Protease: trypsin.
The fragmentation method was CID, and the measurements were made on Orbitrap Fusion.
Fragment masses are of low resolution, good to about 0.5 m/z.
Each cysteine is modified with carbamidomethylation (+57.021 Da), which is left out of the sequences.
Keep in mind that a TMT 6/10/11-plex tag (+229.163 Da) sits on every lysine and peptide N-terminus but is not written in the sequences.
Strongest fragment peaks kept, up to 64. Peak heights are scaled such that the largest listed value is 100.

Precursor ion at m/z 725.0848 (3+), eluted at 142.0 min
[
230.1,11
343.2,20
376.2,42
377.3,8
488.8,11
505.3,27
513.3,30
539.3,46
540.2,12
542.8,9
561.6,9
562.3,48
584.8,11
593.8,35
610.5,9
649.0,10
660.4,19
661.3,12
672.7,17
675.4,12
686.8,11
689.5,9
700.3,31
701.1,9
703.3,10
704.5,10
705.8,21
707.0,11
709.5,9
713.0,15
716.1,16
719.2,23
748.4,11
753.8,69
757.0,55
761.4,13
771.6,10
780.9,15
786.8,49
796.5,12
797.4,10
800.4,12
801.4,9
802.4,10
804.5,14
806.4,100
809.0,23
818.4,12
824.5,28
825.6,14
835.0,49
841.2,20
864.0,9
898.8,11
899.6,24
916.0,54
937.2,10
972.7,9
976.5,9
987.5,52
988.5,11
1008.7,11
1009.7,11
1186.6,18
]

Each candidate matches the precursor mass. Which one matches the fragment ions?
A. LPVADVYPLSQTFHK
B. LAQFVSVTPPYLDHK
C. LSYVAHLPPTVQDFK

A, which is LPVADVYPLSQTFHK. Matching b and y ions: 17 for A, 7 for B and 8 for C.

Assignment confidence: 99%
Identified fragments:
b(1)	343.2
y(1)	376.2
y(1) isotope	377.3
y(6)^2+	488.8
y(2)	513.3
b(3)	539.3
b(3) isotope	540.2
b(8)^2+	542.8
y(8)^2+	593.8
b(4)	610.5
y(3)	660.4
y(9)^2+	675.4
prec-H2O^3+	719.2
b(12)-H2O^2+	748.4
y(4)	761.4
a(6)	796.5
b(6)-H2O	806.4
y(12)^2+	818.4
b(6)	824.5
b(6) isotope	825.6
b(14)^2+	899.6
y(14)^2+	916.0
y(6)	976.5
b(7)	987.5
b(7) isotope	988.5
y(8)	1186.6